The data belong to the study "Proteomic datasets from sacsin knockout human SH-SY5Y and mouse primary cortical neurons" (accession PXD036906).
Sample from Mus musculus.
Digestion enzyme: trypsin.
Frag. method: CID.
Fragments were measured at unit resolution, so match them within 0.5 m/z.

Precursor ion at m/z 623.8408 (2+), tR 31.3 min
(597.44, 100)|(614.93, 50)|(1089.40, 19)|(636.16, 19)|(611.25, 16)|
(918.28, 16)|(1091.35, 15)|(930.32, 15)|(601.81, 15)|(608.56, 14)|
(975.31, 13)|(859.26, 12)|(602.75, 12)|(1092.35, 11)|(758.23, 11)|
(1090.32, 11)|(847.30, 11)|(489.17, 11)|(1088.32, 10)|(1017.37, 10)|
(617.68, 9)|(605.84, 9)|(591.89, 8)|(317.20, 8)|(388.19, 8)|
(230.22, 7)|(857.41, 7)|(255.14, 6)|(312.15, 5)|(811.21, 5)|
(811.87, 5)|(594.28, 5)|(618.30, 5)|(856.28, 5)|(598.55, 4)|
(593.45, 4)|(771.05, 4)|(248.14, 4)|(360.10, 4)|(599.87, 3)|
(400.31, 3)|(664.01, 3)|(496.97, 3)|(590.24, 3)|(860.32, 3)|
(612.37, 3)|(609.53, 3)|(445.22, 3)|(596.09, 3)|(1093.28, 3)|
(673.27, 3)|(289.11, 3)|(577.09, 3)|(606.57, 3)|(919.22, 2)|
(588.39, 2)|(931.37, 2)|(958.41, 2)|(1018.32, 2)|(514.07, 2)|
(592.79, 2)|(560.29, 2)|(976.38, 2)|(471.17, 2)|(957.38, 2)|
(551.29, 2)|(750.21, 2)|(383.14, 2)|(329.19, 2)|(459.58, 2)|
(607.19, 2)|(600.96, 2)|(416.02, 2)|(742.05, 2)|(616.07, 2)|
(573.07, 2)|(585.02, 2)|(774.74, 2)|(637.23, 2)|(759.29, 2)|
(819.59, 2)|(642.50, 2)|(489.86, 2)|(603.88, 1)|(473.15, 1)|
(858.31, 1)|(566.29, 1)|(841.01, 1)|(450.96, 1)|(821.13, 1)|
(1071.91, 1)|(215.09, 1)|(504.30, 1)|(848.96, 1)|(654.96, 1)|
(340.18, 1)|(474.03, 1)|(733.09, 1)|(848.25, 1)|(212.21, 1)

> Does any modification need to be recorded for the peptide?
Yes, this peptide has a TMT 6/10/11-plex tag on the N-terminus.

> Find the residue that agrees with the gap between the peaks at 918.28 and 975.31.
The gap amounts to 57.03; the matching residue is glycine (G) at residue mass 57.02.

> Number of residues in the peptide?
Residues: 10.

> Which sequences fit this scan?
[+229.1629]-SATFPNAGPR
Match confidence: 0.99
Other candidates: n/a

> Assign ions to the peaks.
y5 = 514.07, y6 +P = 611.25, y7 +F = 758.23, y8 +T = 859.26, y9 +A = 930.32, b1 +[+229.1629]-S = 317.20, b2 +A = 388.19, b3 +T = 489.17, b4 +F = 636.16, b6 +PN = 847.30, b7 +A = 918.28, b8 +G = 975.31, b3-H2O = 471.17, b4-H2O = 618.30, b8-H2O = 957.38, b8-NH3 = 958.41, a1 = 289.11, a2 = 360.10, precursor-H2O(2+) = 614.93, y6 M+1 = 612.37, b4 M+1 = 637.23, y7 M+1 = 759.29, b6 M+1 = 848.25, y8 M+1 = 860.32, b7 M+1 = 919.22, y9 M+1 = 931.37, b8 M+1 = 976.38

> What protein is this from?
Ras-specific guanine nucleotide-releasing factor RalGPS2 (Ralgps2, Q9ERD6), residues 366 to 375.